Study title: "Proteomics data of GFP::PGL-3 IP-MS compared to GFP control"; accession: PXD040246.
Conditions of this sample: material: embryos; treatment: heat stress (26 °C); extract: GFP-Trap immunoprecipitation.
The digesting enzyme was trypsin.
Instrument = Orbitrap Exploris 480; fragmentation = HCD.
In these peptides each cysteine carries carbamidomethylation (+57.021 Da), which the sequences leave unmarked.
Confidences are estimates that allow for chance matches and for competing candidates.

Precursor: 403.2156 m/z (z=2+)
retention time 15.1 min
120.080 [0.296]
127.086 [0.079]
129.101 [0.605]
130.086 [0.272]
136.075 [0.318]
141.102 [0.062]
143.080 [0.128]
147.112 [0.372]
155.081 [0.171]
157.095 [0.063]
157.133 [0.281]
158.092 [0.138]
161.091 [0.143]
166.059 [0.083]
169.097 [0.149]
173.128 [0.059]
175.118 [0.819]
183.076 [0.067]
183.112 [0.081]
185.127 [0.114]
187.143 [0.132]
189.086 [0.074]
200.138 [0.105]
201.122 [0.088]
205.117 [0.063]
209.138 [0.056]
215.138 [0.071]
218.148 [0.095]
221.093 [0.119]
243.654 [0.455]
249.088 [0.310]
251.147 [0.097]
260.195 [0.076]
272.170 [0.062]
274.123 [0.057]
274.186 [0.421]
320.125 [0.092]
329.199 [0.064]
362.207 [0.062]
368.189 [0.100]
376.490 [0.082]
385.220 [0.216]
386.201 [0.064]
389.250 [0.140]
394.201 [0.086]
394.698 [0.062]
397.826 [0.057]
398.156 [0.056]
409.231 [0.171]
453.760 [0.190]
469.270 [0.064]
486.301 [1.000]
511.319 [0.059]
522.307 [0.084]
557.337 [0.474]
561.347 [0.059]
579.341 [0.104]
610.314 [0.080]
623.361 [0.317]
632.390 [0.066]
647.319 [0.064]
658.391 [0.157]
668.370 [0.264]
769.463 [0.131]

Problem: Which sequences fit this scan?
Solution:
1. M(ox)TAPTLR, 99%

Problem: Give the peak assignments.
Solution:
175.12 → y1+
389.25 → y3+
486.30 → y4+
243.65 → y4++
557.34 → y5+
658.39 → y6+
249.09 → b2+
320.13 → b3+
158.09 → y1-NH3+
469.27 → y4-NH3+
221.09 → a2+
394.70 → parent-NH3++

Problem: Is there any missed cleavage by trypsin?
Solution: No missed cleavages.

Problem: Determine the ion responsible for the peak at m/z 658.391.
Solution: The m/z 658.391 peak is y6+, meaning the last 6 residues (TAPTLR), charge 1+.

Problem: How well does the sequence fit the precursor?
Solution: The calculated m/z is 403.2155, so the error is +0.3 ppm.